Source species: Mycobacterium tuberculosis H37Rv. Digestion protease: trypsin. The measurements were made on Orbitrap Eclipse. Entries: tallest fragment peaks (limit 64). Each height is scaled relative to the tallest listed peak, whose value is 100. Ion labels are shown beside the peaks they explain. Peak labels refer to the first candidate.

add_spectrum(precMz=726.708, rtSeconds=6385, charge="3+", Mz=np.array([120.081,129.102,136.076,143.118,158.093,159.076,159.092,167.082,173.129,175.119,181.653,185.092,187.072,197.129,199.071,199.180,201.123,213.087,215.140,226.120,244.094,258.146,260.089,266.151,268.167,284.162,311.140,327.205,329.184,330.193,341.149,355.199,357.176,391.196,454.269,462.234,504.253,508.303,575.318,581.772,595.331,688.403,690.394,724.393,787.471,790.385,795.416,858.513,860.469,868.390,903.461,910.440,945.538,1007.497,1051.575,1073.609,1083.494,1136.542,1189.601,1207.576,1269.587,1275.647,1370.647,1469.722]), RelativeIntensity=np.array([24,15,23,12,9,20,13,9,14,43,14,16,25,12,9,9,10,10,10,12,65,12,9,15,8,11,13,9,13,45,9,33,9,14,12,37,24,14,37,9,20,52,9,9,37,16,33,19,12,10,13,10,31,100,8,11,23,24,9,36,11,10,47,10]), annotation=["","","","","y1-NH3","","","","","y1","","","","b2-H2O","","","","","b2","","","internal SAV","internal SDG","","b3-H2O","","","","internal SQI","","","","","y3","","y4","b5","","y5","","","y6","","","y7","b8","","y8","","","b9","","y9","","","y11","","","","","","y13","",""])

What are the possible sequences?
LTAAM[Oxidation]ASQISDGASAVLLASER, 99%
Another precursor seems to contribute: DAGLPSVAVYAEPDAESPHVR/3 at m/z 727.36, with b2 187.07, b3 244.09, b4 357.18, y4 508.30, y5 595.33, y7 795.42, y8 910.44, y9 1007.50, y10 1136.54, y11 1207.58, y12 1370.65